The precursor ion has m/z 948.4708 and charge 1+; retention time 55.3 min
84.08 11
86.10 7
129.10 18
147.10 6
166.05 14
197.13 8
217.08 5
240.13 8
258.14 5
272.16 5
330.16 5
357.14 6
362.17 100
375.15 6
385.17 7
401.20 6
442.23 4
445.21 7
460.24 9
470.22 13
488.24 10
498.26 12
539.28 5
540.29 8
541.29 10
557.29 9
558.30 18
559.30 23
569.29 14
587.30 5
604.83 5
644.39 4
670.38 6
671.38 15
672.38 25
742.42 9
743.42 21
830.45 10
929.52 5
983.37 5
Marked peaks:
362.17 y3
569.29 b6-H2O
166.05 y1
470.22 b5-H2O
488.24 b5
460.24 a5
240.13 ASV-H2O internal
86.10 imm. L/I
401.20 b4
330.16 b3
587.30 b6
272.16 LAS internal
217.08 b2
258.14 ASV internal
Interpretation: SELASVPVM(+15.99) (99%)
Formula: C40H69N9O15S | Monoisotopic mass: 947.4634 Da | Mass error: +0.1 ppm | Protein match: Zinc finger CCCH domain-containing protein 7A (ZC3H7A, Q8IWR0) | Taxon: Homo sapiens | Precursor neutral mass: 947.464 Da | Order not fixed by the main ion series: S1-E2, P7-V8

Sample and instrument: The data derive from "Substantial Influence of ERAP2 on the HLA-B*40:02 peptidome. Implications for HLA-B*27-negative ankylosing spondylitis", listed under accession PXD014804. Sample from Homo sapiens. Conditions of this sample: strain: HMy2.C1R transfected with HLA-B*40:02; material: B lymphoblastoid cells; extract: HLA class I-bound peptides (W6/32 immunoaffinity, acid elution). Enzyme field: none; sample not digested. Tandem mass spectra were obtained on Q Exactive by means of HCD fragmentation.